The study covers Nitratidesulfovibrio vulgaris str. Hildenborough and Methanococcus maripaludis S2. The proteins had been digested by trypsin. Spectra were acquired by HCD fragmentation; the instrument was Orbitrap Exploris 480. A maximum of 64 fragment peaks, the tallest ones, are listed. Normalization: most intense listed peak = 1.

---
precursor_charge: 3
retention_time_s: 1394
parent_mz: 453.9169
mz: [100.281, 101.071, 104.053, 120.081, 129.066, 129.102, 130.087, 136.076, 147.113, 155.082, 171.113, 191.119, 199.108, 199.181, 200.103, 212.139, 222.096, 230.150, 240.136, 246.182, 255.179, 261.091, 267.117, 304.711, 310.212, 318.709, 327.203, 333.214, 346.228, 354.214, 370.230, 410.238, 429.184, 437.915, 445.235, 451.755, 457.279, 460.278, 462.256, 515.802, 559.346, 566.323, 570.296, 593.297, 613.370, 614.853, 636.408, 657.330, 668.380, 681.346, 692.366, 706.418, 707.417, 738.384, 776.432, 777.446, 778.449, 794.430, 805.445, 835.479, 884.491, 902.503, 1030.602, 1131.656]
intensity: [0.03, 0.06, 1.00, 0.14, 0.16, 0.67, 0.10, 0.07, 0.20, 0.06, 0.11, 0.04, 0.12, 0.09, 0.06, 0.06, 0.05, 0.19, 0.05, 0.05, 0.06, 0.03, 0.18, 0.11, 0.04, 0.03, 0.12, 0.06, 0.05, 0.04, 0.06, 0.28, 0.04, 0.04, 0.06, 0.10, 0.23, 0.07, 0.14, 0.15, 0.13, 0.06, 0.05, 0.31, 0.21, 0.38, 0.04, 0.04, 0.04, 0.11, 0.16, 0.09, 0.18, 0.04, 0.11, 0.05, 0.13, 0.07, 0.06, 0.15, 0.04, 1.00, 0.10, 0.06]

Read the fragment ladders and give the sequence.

Taking the precursor at m/z 453.9169 with its charge of 3+, we get a neutral mass of 1358.729 Da.

Reading from the C-terminal end, the y series starts at water plus a proton (19.018):
y1 147.113: +128.095 = K
y2 246.182: +99.069 = V
y3 333.214: +87.032 = S
y4 462.256: +129.042 = E
y5 593.297: +131.041 = M
y6 692.366: +99.069 = V
y7 805.445: +113.079 = L/I
y8 902.503: +97.058 = P
y9 1030.602: +128.099 = K
y10 1131.656: +101.054 = T
Subtract the last y ion from the whole peptide (MH+): 228.08 = a gap consistent with M + P, or N + N

Result: <gap 228.08>TKPLVMESVK, incomplete where a mass is shown. I and L are not distinguished.

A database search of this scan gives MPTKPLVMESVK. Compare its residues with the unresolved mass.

- MP: calculated 228.093, observed 228.08
Peptide mass: 1358.730 Da (calculated).

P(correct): 0.99
Matched peaks: 104.053: immonium M, 129.102: y1-H2O, 130.087: y1-NH3, 147.113: y1, 171.113: internal PT-CO, 199.108: internal PT, 212.139: internal TK-H2O, 230.150: internal TK, 246.182: y2, 261.091: internal ME, 310.212: internal PLV, 327.203: internal PTK, 333.214: y3, 410.238: y11^3, 451.755: y8^2, 462.256: y4, 515.802: y9^2, 566.323: y10^2, 570.296: internal PLVME, 593.297: y5, 614.853: y11^2, 636.408: internal PTKPLV, 657.330: internal PLVMES, 668.380: b6, 692.366: y6, 805.445: y7, 884.491: y8-H2O, 902.503: y8, 1030.602: y9, 1131.656: y10